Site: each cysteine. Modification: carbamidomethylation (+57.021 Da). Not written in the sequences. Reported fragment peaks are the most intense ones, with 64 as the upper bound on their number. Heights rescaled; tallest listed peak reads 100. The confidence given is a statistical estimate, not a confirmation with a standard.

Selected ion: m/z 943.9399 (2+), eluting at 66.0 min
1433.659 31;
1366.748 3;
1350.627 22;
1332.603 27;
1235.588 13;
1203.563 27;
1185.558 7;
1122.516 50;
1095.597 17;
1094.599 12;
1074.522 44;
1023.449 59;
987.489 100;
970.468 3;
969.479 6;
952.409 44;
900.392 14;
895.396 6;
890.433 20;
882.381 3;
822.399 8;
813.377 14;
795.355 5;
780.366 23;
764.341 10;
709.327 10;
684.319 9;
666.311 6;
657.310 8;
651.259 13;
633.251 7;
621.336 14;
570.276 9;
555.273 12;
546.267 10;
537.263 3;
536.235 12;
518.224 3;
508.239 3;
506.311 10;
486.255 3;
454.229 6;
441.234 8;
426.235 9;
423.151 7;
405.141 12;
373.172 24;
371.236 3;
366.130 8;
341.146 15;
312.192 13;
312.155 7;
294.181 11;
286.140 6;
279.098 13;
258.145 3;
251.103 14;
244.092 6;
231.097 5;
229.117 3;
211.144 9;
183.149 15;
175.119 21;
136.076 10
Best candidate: GADPLTEESPPGDDFLAR (near certain, 99%)
Elemental formula: C81H123N21O31
Calculated monoisotopic mass: 1885.8694 Da
Error: -2.2 ppm
Share of listed intensity explained: 52%
Bonds covered: 11 of 17
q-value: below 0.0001
Protein: NAD dependent epimerase/dehydratase family protein (MXAN_0892, Q1DDX0)
Location: 123-140
Organism: Myxococcus xanthus
Fragment assignments:
y9	987.489
y10	1074.522
y13	1433.659
y12	1332.603
y11	1203.563
y1	175.119
y8	890.433
int PL-CO	183.149
b4	341.146
b9	900.392
y5	621.336
int PLT	312.192
b6	555.273
int PLT-H2O	294.181
y4	506.311
int PL	211.144
b7	684.319
a5	426.235
int PLTEE	570.276
int PLTEES	657.310
int PLTE	441.234
y15²⁺	822.399
y11-H2O	1185.558
b7-H2O	666.311
b3	244.092
b5	454.229
y9-H2O	969.479
b8-H2O	795.355
int TE	231.097
y9-NH3	970.468
b6-H2O	537.263
b9-H2O	882.381

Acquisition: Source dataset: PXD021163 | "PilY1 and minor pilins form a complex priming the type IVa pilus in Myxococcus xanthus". The analysed material came from Myxococcus xanthus DK 1622. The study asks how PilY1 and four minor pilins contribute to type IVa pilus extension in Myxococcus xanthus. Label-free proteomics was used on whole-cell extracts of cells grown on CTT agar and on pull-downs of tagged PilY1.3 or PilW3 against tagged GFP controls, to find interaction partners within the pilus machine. Sample details: strain: DK1622 derivative. Proteins were cut into peptides with trypsin. MS/MS acquired on Q Exactive.